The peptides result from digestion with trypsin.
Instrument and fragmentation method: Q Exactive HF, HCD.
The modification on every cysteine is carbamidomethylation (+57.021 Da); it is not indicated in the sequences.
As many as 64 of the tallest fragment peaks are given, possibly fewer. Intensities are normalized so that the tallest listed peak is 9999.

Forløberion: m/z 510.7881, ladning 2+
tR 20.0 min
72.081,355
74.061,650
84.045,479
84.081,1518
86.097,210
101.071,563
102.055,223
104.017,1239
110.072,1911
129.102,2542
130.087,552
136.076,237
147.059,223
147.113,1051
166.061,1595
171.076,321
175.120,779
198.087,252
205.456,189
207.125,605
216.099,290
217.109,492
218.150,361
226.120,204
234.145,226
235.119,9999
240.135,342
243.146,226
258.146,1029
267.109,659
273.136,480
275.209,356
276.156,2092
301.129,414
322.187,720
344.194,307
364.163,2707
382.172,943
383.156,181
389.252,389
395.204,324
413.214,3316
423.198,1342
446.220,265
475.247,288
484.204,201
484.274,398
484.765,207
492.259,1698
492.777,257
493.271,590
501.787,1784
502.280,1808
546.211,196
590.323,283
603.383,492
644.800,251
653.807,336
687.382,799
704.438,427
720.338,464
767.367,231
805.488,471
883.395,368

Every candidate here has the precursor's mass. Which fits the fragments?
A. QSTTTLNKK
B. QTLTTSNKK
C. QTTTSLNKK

QSTTTLNKK, candidate A. Looking at matched b and y ions, we get 7 for A, 3 for B and 3 for C.

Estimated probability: 99%
Ion assignments: 74.061 = immonium T | 84.045 = immonium Q-NH3 | 84.081 = immonium K-NH3 | 86.097 = immonium L/I | 101.071 = a1 | 129.102 = y1-H2O | 130.087 = y1-NH3 | 147.113 = y1 | 198.087 = b2-H2O | 216.099 = b2 | 275.209 = y2 | 389.252 = y3 | 501.787 = precursor-H2O++ | 502.280 = precursor-NH3++ | 603.383 = y5 | 704.438 = y6 | 805.488 = y7